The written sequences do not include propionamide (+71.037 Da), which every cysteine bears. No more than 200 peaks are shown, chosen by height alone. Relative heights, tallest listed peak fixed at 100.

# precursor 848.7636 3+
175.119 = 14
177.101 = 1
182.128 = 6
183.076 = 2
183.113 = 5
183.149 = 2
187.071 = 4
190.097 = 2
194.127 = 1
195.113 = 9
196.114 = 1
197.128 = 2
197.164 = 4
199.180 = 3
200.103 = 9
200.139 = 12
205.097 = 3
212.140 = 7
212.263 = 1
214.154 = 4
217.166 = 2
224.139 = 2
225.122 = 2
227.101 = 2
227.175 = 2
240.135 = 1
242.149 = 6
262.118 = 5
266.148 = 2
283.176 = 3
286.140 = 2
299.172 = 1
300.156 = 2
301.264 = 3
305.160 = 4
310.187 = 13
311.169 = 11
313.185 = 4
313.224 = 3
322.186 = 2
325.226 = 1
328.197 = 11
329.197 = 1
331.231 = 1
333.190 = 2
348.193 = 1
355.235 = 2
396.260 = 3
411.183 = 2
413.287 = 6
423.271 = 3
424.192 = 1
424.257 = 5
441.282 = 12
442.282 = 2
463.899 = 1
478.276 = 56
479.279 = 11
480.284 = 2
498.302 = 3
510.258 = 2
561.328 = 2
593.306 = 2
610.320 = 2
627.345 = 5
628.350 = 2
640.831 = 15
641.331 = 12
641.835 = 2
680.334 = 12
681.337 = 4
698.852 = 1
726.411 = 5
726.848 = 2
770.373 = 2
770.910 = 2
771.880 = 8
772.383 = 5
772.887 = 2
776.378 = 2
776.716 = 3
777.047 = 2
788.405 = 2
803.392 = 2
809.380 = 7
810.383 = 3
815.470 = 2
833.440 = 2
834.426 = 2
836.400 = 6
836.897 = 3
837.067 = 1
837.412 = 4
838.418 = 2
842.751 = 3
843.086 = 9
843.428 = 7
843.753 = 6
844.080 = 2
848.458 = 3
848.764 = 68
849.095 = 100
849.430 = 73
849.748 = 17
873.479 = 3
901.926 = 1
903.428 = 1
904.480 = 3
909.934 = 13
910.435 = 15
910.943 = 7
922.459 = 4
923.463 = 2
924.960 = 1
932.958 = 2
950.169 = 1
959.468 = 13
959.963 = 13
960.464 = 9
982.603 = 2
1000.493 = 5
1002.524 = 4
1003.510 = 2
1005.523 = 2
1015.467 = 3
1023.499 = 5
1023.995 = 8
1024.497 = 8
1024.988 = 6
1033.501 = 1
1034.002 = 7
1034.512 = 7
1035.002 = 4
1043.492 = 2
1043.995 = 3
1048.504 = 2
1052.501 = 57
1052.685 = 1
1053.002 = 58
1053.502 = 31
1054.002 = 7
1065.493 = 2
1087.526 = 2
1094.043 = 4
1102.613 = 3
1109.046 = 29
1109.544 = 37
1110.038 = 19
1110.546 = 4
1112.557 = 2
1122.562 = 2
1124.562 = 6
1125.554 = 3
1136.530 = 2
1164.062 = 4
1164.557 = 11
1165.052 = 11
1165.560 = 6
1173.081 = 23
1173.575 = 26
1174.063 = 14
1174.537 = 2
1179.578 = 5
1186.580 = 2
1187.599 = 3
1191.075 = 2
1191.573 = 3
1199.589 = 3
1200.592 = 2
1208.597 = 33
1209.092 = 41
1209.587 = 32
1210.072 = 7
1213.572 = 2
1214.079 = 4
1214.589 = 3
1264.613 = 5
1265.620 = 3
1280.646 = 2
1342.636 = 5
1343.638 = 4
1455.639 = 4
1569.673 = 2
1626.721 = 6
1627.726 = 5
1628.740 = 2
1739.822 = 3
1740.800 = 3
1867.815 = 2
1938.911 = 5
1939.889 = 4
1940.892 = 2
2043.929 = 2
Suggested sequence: KAQLGEVFEFDRTTLESDGVFR
How sure: 0.99
PTMs: none; Chemical formula: C113H174N30O37; Intensity explained: 80%; Bond coverage: 19 of 21; Precursor neutral mass: 2543.269 Da
Annotation: 175.12 y1, 182.13 b2-H2O, 183.11 b2-NH3, 187.07 internal GE, 200.10 internal AQ, 200.14 b2, 212.14 b4-H2O++, 214.15 internal QL-CO, 242.15 internal QL, 286.14 internal GEV, 299.17 internal QLG, 300.16 internal LGE, 305.16 y2-NH3, 310.19 b3-H2O, 311.17 b3-NH3, 313.19 internal AQL, 322.19 y2, 328.20 b3, 329.20 b3 isotope, 413.29 a4, 423.27 b4-H2O, 424.26 b4-NH3, 441.28 b4, 442.28 b4 isotope, 478.28 y4, 479.28 y4 isotope, 480.28 y4 2nd isotope, 498.30 b5, 593.31 y5, 610.32 b6-NH3, 627.35 b6, 628.35 b6 isotope, 640.83 y11++, 641.33 y11++ isotope, 641.84 y11++ 2nd isotope, 680.33 y6, 681.34 y6 isotope, 726.41 b7, 771.88 y13++, 772.38 y13++ isotope, 772.89 y13++ 2nd isotope, 803.39 b14-NH3++, 809.38 y7, 810.38 y7 isotope, 836.40 y14++, 836.90 y14++ isotope, 842.75 p-H2O+++, 843.09 p-NH3+++, 848.76 p+++, 849.10 p+++ isotope, 849.43 p+++ 2nd isotope, 873.48 b8, 909.93 y15++, 910.44 y15++ isotope, 910.94 y15++ 2nd isotope, 922.46 y8, 923.46 y8 isotope, 959.47 y16++, 959.96 y16++ isotope, 960.46 y16++ 2nd isotope, 1002.52 b9, 1015.47 y17-NH3++, 1023.50 y9, 1024.00 y17++, 1024.50 y17++ isotope, 1034.00 b18++, 1034.51 b18++ isotope, 1043.49 y18-H2O++, 1044.00 y18-NH3++, 1052.50 y18++, 1053.00 y18++ isotope, 1053.50 y18++ 2nd isotope, 1054.00 y18++ 3rd isotope, 1109.05 y19++, 1109.54 y19++ isotope, 1110.04 y19++ 2nd isotope, 1110.55 y19++ 3rd isotope, 1124.56 y10, 1164.06 y20-H2O++, 1164.56 y20-NH3++, 1165.05 y20-NH3++ isotope, 1165.56 y20-NH3++ 2nd isotope, 1173.08 y20++, 1173.58 y20++ isotope, 1199.59 y21-H2O++, 1208.60 y21++, 1209.09 y21++ isotope, 1209.59 y21++ 2nd isotope, 1264.61 b11, 1265.62 b11 isotope, 1280.65 y11

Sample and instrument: Sample details: method: Q Exactive HF. The proteins underwent trypsin digestion. Fragmentation mode: HCD.